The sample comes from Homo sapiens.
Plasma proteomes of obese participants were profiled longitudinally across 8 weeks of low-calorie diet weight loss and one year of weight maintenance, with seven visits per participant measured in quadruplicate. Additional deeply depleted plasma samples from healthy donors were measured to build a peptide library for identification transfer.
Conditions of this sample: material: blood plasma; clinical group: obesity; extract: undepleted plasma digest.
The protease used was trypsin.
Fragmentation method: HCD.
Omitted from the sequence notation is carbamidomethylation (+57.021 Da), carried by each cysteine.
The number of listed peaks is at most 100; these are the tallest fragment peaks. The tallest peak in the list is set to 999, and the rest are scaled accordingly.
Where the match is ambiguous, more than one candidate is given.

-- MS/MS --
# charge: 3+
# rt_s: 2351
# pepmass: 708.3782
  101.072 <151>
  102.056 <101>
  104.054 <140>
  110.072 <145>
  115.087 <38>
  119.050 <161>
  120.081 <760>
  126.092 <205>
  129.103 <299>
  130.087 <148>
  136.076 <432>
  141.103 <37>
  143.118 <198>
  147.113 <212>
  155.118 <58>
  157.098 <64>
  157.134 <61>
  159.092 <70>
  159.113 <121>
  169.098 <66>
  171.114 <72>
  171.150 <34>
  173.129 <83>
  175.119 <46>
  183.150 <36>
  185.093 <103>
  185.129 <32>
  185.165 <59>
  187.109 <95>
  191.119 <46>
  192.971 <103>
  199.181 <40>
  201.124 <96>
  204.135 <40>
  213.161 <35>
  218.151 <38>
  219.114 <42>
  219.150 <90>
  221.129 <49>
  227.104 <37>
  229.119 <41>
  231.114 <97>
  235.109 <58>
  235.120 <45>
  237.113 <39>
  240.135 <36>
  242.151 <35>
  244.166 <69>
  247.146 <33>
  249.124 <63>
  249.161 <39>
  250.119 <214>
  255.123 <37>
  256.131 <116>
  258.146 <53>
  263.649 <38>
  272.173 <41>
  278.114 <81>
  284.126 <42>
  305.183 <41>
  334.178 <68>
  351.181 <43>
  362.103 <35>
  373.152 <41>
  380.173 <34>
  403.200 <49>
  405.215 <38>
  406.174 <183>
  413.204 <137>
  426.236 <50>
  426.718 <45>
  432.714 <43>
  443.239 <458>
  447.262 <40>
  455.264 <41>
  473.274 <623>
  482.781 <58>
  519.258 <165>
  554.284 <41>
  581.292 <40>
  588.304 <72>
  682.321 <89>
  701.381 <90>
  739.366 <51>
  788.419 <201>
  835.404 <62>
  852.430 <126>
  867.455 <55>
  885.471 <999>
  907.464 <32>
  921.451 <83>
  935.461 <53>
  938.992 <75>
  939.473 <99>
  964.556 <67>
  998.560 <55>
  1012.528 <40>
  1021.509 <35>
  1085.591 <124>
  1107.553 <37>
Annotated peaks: 147.11: y1 +K; 218.15: y2 +A; 305.18: y3 +S; 473.27: y5 +PA; 588.30: y6 +D; 701.38: y7 +L; 788.42: y8 +S; 885.47: y9 +P; 443.24: y9++; 998.56: y10 +L; 1085.59: y11 +S; 278.11: b2 +NY; 406.17: b3 +Q; 519.26: b4 +L; 682.32: b5 +Y; 852.43: b6 +K(+42.01); 426.72: b6++; 129.10: y1-H2O; 130.09: y1-NH3; 201.12: y2-NH3; 455.26: y5-H2O; 867.46: y9-H2O; 835.40: b6-NH3; 921.45: b7-H2O; 1021.51: b8-NH3; 1107.55: b9-H2O; 554.28: b9-H2O++; 250.12: a2; 141.10: int. PA-CO; 157.10: int. PS-CO; 159.11: int. SV-CO; 169.10: int. PA; 185.09: int. PS; 187.11: int. SV; 229.12: int. LD; 240.14: int. K(+42.01)S-H2O; 242.15: int. QL; 256.13: int. PAS; 258.15: int. K(+42.01)S; 284.13: int. DPA; 334.18: int. YK(+42.01); 405.22: int. YQL; 413.20: int. PSLD; 447.26: int. LYK(+42.01); 581.29: int. PSLDPA; 101.07: imm(Q); 126.09: imm(K(ac)-NH3); 136.08: imm(Y); 143.12: imm(K(ac))
Rank 1: NYQLYK(+42.01)SVSLPSLDPASAK
Probability: 0.99
Modifications: acetylation on K6; Mass error: +8.5 ppm; Share of listed intensity explained: 65%; Bonds covered: 15 of 18; Measured neutral mass: 2122.113 Da